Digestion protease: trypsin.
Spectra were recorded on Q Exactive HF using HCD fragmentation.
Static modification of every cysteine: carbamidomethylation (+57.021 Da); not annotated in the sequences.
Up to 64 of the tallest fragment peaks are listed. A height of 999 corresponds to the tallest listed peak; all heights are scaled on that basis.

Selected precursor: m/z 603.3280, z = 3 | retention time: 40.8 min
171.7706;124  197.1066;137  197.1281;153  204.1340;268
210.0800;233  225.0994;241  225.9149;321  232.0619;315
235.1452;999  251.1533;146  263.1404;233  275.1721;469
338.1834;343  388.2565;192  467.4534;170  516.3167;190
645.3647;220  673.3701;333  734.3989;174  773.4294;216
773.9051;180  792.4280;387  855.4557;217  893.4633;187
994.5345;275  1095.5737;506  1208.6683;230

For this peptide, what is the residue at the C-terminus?
K = lysine.

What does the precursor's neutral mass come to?
1806.962 Da [(m/z − 1.00728) × 3].

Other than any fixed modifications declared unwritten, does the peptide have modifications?
None to report.

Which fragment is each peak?
204.1340: y2
225.0994: internal SH
235.1452: a2
251.1533: internal HL
263.1404: b2
275.1721: y3
338.1834: internal LSH
388.2565: y4
516.3167: y5
645.3647: y6
673.3701: y12++
773.4294: y14++
792.4280: y7
893.4633: y8
994.5345: y9
1095.5737: y10
1208.6683: y11

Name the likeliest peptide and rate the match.
VYLSHLTTTFEQIAGK, probability 99%

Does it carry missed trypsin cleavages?
Count: 0.

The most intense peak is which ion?
The signal at m/z 235.1452 corresponds to a2, namely the first 2 residues (VY), charge 1+, minus CO.

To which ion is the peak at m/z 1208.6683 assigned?
The signal at m/z 1208.6683 is annotated y11: the last 11 residues (LTTTFEQIAGK), charge 1+.

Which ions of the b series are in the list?
b2.